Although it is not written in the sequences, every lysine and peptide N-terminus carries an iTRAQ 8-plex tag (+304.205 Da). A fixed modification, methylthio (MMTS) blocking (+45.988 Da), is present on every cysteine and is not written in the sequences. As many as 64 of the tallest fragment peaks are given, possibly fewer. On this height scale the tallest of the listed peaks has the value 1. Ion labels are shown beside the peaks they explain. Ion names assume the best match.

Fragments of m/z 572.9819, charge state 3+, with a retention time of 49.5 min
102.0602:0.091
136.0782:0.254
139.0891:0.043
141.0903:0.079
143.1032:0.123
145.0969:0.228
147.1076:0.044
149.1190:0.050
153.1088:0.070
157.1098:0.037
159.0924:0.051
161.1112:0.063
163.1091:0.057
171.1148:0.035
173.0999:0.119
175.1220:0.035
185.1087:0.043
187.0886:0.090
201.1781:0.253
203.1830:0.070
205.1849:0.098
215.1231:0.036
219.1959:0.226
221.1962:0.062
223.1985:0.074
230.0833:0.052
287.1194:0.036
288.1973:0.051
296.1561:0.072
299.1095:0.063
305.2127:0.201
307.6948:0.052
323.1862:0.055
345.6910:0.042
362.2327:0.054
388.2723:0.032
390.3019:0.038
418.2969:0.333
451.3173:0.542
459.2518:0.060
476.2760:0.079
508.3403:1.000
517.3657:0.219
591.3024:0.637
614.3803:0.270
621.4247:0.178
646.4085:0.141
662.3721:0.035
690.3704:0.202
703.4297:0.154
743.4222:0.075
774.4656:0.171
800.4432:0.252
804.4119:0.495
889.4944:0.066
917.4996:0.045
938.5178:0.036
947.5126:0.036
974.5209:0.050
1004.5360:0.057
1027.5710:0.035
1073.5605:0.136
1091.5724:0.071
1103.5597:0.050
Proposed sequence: unidentified
Precursor neutral mass: 1715.924 Da

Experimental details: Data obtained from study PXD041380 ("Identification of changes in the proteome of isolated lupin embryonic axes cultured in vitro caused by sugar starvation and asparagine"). Species listed for the study: Lupinus albus and Lupinus mutabilis. Sample details: material: embryonic axes; time: 96 h in vitro culture; medium: Heller medium. Proteins were cut into peptides with trypsin. Measured on Q Exactive.